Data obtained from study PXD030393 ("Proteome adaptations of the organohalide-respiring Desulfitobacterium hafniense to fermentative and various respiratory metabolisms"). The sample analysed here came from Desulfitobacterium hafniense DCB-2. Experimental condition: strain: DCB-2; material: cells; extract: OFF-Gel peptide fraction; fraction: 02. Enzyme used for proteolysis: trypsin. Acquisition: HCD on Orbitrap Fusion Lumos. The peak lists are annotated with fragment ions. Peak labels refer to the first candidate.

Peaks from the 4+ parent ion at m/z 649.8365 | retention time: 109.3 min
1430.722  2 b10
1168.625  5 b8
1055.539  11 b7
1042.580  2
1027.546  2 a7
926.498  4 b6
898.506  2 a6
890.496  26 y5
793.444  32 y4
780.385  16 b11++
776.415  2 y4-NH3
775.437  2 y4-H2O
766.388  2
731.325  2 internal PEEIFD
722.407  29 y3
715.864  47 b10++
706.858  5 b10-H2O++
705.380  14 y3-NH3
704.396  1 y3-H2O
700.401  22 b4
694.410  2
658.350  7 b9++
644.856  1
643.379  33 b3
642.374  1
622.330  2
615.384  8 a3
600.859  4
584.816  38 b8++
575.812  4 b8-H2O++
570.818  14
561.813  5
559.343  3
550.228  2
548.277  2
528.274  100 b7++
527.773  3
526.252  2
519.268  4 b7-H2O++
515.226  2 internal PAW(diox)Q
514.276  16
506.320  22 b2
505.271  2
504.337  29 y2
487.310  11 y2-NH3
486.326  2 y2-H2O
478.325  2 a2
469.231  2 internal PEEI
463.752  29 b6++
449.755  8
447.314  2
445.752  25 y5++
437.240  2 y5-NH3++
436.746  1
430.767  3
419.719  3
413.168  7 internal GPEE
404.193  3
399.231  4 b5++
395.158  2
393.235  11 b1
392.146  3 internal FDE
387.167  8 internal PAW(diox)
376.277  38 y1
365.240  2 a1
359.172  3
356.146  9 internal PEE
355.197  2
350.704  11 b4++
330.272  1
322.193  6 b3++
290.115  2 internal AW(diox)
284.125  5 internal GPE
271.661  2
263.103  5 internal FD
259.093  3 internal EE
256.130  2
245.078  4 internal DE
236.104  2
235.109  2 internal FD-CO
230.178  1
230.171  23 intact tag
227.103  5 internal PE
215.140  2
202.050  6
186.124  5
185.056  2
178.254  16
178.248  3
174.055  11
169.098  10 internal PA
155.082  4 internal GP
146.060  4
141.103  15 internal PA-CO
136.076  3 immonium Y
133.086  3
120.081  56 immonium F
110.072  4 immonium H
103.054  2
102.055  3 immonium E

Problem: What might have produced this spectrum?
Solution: (tmt)-YLHGPEEIFDEFPAW(diox)QK(tmt)
Match confidence: fairly confident

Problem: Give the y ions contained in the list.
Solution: y1, y2, y3, y4 and y5.

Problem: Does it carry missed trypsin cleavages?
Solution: None were missed.

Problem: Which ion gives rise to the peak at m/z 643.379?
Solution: m/z 643.379 corresponds to b3, i.e. the first 3 residues (YLH), charge 1+.